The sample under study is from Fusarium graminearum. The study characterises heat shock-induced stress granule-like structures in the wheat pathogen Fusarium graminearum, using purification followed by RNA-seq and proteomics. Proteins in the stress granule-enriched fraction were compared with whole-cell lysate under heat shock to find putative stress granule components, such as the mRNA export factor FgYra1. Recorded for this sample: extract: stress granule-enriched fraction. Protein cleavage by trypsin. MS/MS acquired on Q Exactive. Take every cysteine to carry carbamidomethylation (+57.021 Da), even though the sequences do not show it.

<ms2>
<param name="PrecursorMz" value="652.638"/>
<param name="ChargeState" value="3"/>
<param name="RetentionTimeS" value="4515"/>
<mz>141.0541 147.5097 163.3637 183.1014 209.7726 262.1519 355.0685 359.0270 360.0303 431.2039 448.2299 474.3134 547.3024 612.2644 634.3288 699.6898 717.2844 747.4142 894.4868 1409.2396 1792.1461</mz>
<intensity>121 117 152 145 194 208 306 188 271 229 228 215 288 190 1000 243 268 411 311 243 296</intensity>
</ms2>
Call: AGM[Oxidation]SPEGAVMDFLSVWSR
P(correct): 80%
Alternative assignments: AGMSPEGAVM[Oxidation]DFLSVWSR (10%)
The site of the modification is ambiguous.
Measured neutral mass: 1954.892 Da
Assigned peaks (first sequence): y2 = 262.1519; y3 = 448.2299; y4 = 547.3024; y5 = 634.3288; y6 = 747.4142; y7 = 894.4868; b8 = 717.2844; y3-NH3 = 431.2039